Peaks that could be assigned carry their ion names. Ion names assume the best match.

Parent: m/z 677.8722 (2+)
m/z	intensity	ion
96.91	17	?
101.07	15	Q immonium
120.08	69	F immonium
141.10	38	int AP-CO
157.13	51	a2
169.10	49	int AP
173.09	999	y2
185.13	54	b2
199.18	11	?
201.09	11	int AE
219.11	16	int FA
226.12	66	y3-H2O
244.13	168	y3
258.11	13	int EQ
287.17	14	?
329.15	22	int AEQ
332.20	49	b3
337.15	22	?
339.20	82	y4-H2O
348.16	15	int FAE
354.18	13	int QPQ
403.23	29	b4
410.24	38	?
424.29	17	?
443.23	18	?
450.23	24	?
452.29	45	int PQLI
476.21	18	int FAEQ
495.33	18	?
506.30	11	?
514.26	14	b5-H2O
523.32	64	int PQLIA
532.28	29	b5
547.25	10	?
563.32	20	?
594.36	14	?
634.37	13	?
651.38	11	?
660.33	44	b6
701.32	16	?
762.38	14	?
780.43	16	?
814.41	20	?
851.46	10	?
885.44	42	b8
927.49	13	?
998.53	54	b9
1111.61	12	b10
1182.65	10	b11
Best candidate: ALFAEQPQLIAPG (very strong, 99%)
Calculated monoisotopic mass: 1353.7293 Da | Mass error: +0.4 ppm | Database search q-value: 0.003 | Observed mass: 1353.730 Da | Peptide ends: one end was not made by the enzyme | Order taken from the database: A1-L2, P7-Q8, P12-G13

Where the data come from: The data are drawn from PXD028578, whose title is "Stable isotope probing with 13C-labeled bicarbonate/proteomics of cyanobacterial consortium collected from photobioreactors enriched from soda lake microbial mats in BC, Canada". This one is from Phormidium sp. OSCR. Sample details: material: cell pellet; treatment: 13C-bicarbonate (2% 13C); setting: stirred photobioreactor, 16:8 h light:dark. Peptides were generated by digestion with trypsin. The spectra come from Q Exactive, and fragmentation was by HCD.